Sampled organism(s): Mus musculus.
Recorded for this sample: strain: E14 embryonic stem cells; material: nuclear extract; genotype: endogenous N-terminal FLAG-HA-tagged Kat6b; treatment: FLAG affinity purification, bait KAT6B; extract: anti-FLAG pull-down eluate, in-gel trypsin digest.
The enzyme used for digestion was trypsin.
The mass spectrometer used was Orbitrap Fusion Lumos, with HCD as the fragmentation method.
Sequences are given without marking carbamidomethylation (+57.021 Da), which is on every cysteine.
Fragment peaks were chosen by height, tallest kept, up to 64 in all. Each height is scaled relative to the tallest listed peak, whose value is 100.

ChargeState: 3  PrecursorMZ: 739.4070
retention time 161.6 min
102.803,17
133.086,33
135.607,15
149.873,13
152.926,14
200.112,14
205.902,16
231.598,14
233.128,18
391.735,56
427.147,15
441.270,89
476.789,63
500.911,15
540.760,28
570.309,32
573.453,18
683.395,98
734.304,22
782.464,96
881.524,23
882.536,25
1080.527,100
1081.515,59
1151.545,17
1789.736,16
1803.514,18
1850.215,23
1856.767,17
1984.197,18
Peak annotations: none
Call: no peptide assigned
Observed mass: 2215.199 Da